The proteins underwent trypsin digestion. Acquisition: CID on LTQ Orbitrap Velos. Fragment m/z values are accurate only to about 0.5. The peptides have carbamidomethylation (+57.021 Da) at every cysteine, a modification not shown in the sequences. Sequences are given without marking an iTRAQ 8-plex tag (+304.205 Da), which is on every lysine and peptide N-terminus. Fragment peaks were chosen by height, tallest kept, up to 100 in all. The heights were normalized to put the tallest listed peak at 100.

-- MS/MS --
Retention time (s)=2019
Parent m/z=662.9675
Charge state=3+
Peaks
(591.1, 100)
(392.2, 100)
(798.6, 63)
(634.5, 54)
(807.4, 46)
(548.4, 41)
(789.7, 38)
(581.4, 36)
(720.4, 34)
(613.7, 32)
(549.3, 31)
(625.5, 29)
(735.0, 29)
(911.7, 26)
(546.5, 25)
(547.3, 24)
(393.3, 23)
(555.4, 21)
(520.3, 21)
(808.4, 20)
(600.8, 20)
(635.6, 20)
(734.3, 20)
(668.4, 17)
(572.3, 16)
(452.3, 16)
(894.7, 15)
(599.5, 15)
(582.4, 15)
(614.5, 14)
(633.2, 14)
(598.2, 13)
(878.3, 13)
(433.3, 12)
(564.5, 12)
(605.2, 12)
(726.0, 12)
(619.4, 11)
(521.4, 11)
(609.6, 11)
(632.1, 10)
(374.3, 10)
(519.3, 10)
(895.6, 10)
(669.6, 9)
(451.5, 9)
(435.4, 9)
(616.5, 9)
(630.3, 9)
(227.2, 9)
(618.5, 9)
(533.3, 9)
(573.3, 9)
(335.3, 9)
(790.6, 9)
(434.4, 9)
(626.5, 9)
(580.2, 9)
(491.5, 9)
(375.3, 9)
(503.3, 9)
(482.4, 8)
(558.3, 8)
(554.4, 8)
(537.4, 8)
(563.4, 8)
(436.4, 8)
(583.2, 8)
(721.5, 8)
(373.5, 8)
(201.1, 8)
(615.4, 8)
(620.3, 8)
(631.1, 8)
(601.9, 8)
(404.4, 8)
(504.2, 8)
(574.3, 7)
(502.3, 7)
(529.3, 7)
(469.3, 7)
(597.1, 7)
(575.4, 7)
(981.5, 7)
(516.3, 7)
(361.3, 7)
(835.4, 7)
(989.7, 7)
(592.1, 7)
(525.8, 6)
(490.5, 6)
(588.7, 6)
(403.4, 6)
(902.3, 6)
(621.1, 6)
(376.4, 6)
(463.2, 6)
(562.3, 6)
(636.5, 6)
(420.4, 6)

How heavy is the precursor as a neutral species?
1985.881 Da. Working: subtract the proton mass 1.00728 from the m/z, then multiply by 3.

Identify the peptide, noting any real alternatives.
  FESPESQASAEQPEM(+15.99) [99%]

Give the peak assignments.
392.2 -> y3+; 520.3 -> y4+; 720.4 -> y6+; 807.4 -> y7+; 452.3 -> b1+; 581.4 -> b2+; 668.4 -> b3+; 981.5 -> b6+; 555.4 -> b7++; 591.1 -> b8++; 634.5 -> b9++; 798.6 -> b12++; 911.7 -> b14++; 502.3 -> y4-H2O+; 503.3 -> y4-NH3+; 563.4 -> b2-H2O+; 546.5 -> b7-H2O++; 625.5 -> b9-H2O++; 789.7 -> b12-H2O++; 393.3 -> y3+ iso1; 582.4 -> b2+ iso1; 669.6 -> b3+ iso1; 721.5 -> y6+ iso1; 808.4 -> y7+ iso1

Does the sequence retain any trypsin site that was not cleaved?
Zero missed sites.

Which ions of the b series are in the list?
b1, b2, b3, b6, b7, b8, b9, b12 and b14.

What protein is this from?
Vacuolar protein sorting-associated protein 26A (Vps26a, Q6AY86, Rattus norvegicus), residues 313 to 327 (shared; other genes: 1).

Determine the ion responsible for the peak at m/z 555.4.
The identity of the m/z 555.4 peak is b7++: the first 7 residues (FESPESQ), charge 2+.